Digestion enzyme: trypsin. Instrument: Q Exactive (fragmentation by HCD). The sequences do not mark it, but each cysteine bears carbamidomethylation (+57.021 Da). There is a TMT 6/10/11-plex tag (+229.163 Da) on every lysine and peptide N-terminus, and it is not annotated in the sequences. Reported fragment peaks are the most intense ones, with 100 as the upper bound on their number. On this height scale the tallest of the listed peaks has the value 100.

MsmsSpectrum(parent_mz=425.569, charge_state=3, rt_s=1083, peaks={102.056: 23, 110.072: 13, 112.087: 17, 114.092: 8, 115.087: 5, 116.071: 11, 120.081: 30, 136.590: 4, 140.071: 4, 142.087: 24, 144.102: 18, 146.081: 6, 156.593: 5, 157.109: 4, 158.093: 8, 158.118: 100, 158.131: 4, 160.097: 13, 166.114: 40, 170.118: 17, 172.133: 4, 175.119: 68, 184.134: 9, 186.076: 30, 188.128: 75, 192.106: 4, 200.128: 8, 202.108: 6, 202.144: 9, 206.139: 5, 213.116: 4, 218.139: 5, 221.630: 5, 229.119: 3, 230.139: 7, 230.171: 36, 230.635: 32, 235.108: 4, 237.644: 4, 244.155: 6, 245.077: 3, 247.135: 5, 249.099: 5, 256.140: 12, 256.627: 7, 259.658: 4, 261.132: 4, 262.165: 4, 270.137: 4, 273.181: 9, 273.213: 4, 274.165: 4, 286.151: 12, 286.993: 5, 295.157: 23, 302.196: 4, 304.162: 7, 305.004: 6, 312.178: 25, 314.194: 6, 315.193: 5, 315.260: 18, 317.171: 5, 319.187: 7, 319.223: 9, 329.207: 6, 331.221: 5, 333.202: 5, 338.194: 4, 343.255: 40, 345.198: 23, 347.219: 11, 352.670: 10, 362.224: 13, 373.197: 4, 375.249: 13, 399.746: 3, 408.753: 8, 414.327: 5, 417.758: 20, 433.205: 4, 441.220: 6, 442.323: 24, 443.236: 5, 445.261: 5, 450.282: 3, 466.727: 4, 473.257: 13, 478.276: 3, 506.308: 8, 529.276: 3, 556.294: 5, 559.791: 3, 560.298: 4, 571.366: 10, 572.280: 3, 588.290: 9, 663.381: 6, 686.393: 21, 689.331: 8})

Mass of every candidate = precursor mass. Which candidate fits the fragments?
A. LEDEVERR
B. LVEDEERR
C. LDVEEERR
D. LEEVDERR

Chosen: B (LVEDEERR). Counting the matched b and y ions gives 6 for A, 11 for B, 8 for C and 6 for D.

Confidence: 99%
Ion assignments: 102.06: E immonium; 112.09: R-NH3 immonium; 157.11: y1-H2O+; 158.09: y1-NH3+; 166.11: y2++; 175.12: y1+; 221.63: y3-H2O++; 230.17: whole tag; 230.64: y3++; 286.15: y4-H2O++; 295.16: y4++; 314.19: y2-NH3+; 315.26: a1+; 331.22: y2+; 343.26: b1+; 352.67: y5++; 414.33: a2+; 442.32: b2+; 443.24: y3-NH3+; 466.73: y7++; 571.37: b3+; 572.28: y4-NH3+; 686.39: b4+